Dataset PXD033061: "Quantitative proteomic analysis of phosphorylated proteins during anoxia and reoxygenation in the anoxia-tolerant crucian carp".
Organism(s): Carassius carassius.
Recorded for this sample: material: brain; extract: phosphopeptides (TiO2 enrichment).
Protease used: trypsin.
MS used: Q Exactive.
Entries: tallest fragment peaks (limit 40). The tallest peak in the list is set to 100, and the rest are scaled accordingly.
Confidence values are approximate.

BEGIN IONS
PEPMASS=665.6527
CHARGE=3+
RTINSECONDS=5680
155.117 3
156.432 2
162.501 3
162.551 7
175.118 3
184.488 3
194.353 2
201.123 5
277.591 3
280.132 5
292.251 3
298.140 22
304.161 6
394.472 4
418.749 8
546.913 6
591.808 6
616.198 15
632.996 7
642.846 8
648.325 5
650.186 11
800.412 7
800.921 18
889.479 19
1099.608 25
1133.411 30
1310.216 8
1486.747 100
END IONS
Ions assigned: 175.118 y_1+; 304.161 y_2+; 648.325 y_5+; 889.479 y_7+; 1099.608 y_9+; 642.846 y_11++; 1486.747 y_13+; 800.412 y_14++; 298.140 b_3-H3PO4+; 632.996 parent-H3PO4+++; 201.123 int. IS
Potential peptides:
#1 S[Phospho]LDISDANPILQSKEER | 75%
#2 SLDIS[Phospho]DANPILQSKEER | 25%
These differ only in where the modification sits.
Neutral mass: 1993.936 Da